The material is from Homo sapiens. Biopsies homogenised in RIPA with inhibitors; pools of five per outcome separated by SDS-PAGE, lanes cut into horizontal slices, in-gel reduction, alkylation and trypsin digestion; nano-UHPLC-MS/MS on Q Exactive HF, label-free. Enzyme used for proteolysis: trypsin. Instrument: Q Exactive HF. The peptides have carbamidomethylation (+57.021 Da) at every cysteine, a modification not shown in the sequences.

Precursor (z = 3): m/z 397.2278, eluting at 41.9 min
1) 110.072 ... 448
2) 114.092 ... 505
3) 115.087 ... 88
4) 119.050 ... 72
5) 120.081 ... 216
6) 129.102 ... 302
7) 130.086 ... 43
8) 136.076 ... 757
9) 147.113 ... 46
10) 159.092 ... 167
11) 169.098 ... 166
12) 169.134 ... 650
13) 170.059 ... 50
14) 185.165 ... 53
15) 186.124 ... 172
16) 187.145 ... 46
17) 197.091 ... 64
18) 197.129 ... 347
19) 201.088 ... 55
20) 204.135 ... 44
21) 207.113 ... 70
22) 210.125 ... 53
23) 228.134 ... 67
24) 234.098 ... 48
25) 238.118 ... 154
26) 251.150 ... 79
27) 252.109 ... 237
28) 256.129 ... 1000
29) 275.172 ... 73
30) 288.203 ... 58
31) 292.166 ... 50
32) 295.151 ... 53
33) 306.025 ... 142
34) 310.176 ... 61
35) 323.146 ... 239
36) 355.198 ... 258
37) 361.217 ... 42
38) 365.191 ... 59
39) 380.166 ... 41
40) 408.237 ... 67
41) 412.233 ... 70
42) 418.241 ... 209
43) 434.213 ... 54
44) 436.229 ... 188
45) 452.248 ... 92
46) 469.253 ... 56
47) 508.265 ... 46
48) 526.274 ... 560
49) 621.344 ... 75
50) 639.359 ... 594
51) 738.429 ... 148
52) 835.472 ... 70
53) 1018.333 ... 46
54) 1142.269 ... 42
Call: (ac)-VNVPVIGGHAGK, probability 85%
PTMs: acetylation on the N-terminus
Molecular formula: C53H88N16O15
Matched intensity: 69%
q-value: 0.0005
From protein: Malate dehydrogenase, mitochondrial (MDH2, P40926)
Position in protein: 192-203
Organism: Homo sapiens
Order taken from the database: V1-N2
What each peak is:
| m/z | ion |
|---|---|
| 110.072 | immonium H |
| 114.092 | a1+ |
| 129.102 | y1-H2O+ |
| 130.086 | y1-NH3+ |
| 147.113 | y1+ |
| 169.134 | int. VP-CO |
| 186.124 | y2-H2O+ |
| 197.129 | int. VP |
| 204.135 | y2+ |
| 228.134 | a2+ |
| 238.118 | b2-H2O+ |
| 252.109 | int. GGH |
| 256.129 | b2+ |
| 275.172 | y3+ |
| 323.146 | int. GGHA |
| 355.198 | b3+ |
| 365.191 | int. IGGH |
| 412.233 | y4+ |
| 418.241 | y9++ |
| 452.248 | b4+ |
| 469.253 | y5+ |
| 526.274 | y6+ |
| 639.359 | y7+ |
| 738.429 | y8+ |
| 835.472 | y9+ |